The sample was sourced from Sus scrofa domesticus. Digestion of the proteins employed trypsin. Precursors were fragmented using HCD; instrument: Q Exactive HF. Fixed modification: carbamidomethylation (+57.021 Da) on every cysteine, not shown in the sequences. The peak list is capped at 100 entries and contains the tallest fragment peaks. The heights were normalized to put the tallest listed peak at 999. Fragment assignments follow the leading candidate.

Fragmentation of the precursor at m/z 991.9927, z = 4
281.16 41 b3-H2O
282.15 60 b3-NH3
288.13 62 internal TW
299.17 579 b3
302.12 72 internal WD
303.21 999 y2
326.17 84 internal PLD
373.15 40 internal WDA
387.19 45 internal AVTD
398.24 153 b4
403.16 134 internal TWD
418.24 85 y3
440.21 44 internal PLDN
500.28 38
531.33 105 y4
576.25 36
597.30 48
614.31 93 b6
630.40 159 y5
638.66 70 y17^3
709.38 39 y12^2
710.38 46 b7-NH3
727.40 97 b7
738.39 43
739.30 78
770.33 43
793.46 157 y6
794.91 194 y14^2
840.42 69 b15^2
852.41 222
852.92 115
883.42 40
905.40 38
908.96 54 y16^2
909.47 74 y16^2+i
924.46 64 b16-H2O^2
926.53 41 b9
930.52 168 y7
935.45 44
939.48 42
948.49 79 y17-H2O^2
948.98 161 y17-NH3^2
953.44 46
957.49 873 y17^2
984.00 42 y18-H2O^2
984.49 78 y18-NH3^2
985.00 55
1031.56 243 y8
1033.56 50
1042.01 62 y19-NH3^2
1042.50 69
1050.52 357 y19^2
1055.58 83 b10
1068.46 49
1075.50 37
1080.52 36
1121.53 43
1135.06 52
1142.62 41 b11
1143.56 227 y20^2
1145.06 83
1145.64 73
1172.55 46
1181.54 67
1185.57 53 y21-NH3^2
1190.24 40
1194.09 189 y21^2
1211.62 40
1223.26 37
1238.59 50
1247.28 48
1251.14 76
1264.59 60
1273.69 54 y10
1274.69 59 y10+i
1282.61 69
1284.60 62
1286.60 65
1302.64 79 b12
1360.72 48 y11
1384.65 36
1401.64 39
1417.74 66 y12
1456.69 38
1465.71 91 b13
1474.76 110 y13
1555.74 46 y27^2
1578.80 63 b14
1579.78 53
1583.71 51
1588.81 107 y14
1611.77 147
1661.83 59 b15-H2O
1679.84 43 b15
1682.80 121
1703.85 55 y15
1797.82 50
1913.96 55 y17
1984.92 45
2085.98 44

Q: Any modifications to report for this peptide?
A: The answer is no.

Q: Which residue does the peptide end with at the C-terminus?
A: R = arginine.

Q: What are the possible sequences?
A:
1. NLAVTDIKAESCYLTWDAPLDNGGSEITHYVIDKR (prob. 99%)

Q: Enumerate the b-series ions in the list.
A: b3, b4, b6, b7, b9, b10, b11, b12, b13, b14 and b15.

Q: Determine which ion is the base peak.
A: The peak at m/z 303.21 is y2: the last 2 residues (KR), charge 1+.

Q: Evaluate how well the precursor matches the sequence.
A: The error is +2.6 ppm, given a calculated m/z of 991.9901.

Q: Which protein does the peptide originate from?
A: Titin (A0A480SN35), residues 10278 to 10312 (other genes whose proteins hold it: 19).